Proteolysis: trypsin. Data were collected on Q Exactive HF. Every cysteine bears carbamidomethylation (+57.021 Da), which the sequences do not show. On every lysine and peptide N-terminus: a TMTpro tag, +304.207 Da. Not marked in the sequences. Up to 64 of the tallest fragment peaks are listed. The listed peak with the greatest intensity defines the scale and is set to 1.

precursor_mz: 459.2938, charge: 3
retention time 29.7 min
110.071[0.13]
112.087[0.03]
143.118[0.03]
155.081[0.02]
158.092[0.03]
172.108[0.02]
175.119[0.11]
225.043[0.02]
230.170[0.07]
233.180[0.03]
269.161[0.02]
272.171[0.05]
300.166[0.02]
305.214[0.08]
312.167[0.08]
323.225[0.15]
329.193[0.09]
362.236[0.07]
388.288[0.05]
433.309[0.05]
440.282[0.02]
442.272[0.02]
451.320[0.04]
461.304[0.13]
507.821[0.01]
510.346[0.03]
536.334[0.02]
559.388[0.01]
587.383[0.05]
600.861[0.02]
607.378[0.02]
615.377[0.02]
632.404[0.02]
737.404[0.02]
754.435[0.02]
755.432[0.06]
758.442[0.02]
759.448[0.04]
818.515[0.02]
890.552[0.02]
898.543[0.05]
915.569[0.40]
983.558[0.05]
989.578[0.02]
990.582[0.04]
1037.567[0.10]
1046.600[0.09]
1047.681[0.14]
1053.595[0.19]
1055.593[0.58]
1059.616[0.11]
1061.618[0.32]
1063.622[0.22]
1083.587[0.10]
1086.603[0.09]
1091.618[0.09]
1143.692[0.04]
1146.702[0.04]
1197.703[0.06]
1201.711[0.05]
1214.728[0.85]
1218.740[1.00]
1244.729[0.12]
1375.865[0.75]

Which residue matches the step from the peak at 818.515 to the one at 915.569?
The gap equals 97.054 and corresponds to proline (P), which has a residue mass of 97.053.

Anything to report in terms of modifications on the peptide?
None to report.

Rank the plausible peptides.
GVPGKPGR 99%

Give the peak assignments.
Imm-R-17 112.087 | y_1-17 158.092 | y_1 175.119 | whole tag 305.214 | y_3-17 312.167 | y_3 329.193 | b_1 362.236 | a_2 433.309 | b_2 461.304 | y_7^2 507.821 | a_4 587.383 | b_4 615.377 | y_5 818.515 | y_6-17 898.543 | y_6 915.569 | b_5 1047.681 | parent 1375.865